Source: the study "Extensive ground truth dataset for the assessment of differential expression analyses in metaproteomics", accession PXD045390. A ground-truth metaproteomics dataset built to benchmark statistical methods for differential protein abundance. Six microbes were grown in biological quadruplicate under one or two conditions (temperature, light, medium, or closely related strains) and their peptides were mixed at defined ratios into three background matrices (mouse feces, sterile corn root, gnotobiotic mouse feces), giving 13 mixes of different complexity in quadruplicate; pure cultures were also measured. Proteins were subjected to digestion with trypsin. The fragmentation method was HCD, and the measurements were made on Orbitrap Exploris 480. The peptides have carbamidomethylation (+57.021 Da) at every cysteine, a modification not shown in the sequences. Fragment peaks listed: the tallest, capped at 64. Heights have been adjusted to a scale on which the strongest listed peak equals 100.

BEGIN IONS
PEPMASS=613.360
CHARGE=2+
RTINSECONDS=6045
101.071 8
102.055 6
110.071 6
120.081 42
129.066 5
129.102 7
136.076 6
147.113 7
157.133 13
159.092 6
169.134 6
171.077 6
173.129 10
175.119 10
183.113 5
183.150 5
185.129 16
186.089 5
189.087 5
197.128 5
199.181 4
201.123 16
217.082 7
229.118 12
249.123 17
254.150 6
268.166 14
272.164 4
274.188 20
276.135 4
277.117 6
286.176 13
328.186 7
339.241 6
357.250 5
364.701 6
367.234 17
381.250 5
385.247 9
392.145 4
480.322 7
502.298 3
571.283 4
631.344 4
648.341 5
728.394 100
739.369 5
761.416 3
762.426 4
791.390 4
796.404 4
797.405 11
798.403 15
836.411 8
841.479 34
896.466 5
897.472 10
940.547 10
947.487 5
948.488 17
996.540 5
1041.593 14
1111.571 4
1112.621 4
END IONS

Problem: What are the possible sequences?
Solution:
1. LATVLPELDVR (confident, 99%)

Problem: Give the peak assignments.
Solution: [(102.055, "immonium E"), (157.133, "a2"), (173.129, "int(TV-CO)"), (175.119, "y1"), (183.113, "int(TV-H2O)"), (185.129, "b2"), (201.123, "int(TV)"), (229.118, "int(LD)"), (268.166, "b3-H2O"), (274.188, "y2"), (286.176, "b3"), (328.186, "int(LDV)"), (357.250, "a4"), (364.701, "y6(2+)"), (367.234, "b4-H2O"), (385.247, "b4"), (480.322, "b5-H2O"), (502.298, "y4"), (631.344, "y5"), (728.394, "y6"), (841.479, "y7"), (940.547, "y8"), (1041.593, "y9"), (1112.621, "y10")]

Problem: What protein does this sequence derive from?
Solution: Penicillin binding protein (RL3313, Q1ME27, Rhizobium johnstonii), residues 128 to 138; number of other genes with the same peptide: 10.

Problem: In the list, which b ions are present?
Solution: b2, b3 and b4.

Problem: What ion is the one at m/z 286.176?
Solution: Peak m/z 286.176 -> b3: the first 3 residues (LAT), charge 1+.

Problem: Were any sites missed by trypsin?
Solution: No site was missed.